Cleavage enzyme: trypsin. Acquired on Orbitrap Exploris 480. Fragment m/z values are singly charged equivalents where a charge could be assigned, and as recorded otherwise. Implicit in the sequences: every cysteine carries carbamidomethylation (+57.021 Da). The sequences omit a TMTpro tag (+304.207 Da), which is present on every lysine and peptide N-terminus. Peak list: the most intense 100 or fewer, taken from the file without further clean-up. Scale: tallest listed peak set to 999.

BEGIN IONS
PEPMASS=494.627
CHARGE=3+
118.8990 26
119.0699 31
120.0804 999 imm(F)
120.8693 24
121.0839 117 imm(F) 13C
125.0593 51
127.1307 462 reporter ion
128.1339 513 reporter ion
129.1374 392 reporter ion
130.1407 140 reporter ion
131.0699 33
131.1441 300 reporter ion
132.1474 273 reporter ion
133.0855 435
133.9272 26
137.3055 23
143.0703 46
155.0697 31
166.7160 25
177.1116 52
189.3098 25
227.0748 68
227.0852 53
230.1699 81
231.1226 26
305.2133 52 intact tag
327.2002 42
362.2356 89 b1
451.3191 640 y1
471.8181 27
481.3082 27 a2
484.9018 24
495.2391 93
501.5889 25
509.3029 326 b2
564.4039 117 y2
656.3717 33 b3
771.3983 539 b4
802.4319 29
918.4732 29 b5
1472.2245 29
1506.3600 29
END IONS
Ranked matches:
  GFFDFIK [near certain, 99%]
PTMs: only the fixed ones; Matched intensity: 79%; Bonds covered: 6 of 6; Order not fixed by the main ion series: none